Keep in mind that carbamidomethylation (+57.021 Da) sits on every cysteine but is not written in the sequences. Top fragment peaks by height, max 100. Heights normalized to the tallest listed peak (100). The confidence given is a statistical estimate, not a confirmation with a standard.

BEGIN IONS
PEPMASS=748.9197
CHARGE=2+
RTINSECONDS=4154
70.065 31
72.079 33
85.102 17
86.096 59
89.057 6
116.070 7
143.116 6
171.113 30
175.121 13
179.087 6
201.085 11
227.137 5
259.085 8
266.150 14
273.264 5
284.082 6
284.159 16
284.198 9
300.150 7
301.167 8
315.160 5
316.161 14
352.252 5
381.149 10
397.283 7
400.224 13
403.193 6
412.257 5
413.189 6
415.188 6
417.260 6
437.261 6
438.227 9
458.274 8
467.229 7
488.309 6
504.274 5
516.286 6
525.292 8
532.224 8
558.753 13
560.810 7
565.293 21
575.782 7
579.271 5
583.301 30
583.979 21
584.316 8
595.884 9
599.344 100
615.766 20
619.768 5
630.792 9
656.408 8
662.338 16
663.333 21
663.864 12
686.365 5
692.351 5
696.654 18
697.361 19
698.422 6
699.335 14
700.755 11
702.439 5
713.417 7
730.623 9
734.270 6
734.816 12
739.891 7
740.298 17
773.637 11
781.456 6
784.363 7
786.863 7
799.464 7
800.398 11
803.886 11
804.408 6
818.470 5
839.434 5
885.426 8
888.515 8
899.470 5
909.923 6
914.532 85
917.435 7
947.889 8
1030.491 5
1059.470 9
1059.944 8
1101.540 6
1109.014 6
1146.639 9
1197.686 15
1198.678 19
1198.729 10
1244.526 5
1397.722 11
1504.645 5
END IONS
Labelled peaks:
175.12  y1
488.31  y4
702.44  y6
914.53  y8
1197.69  y11
599.34  y11++
663.86  y12++
171.11  b2
300.15  b3
583.30  b6
799.46  y7-H2O
565.29  b6-H2O
662.34  b7-H2O
143.12  a2
266.15  PSV-H2O internal
284.16  PSV internal
70.07  imm(P)
72.08  imm(V)
86.10  imm(L/I)
Leading candidate: VAEPSVPDTISILR
Match confidence: 0.65
Also possible: something else (0.35)

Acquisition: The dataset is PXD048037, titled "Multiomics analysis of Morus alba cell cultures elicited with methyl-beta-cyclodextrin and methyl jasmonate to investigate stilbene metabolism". The biological source of the sample is Morus alba. Digest: trypsin. MS2 spectra: CID, acquired on 6550 iFunnel Q-TOF LC/MS.